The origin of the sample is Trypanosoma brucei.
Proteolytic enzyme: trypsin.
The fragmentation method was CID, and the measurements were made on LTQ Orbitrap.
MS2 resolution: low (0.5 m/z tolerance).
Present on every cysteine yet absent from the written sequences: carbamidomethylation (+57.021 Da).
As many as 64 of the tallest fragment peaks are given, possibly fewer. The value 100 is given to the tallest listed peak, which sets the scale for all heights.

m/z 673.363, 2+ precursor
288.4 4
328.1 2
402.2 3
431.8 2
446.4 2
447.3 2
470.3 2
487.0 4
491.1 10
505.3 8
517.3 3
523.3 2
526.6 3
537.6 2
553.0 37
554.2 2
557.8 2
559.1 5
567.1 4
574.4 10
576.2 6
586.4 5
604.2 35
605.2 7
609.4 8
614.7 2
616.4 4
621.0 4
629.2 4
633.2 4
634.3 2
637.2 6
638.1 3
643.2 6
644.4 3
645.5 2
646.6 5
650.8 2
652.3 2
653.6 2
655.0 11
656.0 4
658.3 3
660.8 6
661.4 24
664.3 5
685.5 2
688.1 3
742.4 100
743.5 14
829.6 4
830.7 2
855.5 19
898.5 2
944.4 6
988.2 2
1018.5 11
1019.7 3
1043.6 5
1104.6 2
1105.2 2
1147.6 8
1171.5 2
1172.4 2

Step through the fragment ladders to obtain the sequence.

Neutral mass 1344.711 Da (precursor m/z 673.363, 2+).

From a start of water plus a proton (19.018), the y ions read from the C-terminal end:
y 402.2: +383.2 = a gap of unknown composition
y 517.3: +115.1 = D
y 685.5: +168.2 = a gap that fits A + P (order open)
y 742.4: +56.9 = G
y 855.5: +113.1 = L/I
y 1018.5: +163.0 = Y
y 1147.6: +129.1 = E
Gap from the last y ion to MH+: 198.1 = a gap that fits P + T, or V + V (order open)

b series, read from the N-terminus, beginning at a proton (1.007):
b 328.1: +327.1 = a gap of unknown composition
b 491.1: +163.0 = Y
b 604.2: +113.1 = L/I
b 661.4: +57.2 = G
b 944.4: +283.0 = a gap that fits P + W (order open)
b 1043.6: +99.2 = V
b 1171.5: +127.9 = K/Q
Step from the final b ion to the whole peptide (MH+ - H2O): 156.2 = R

Combined: (198.1 Da)EYLG(168.2 Da)DV(K/Q)R. These steps give only the mass of each gap. Read L as L or I.

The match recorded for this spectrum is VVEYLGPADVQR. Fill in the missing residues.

Gap 198.1 -> VV (198.137)
Gap 168.2 -> PA (168.090)
The whole peptide comes to 1344.704 Da, against 1344.711 measured.

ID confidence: 99%
Peak identities: 742.4 -> y7; 604.2 -> b5; 661.4 -> b6; 855.5 -> y8; 743.5 -> y7 isotope; 1018.5 -> y9; 574.4 -> y10++; 491.1 -> b4; 1147.6 -> y10; 605.2 -> b5 isotope; 944.4 -> b9; 664.3 -> parent-H2O++; 1043.6 -> b10; 402.2 -> y3; 517.3 -> y4; 328.1 -> b3; 685.5 -> y6; 1171.5 -> b11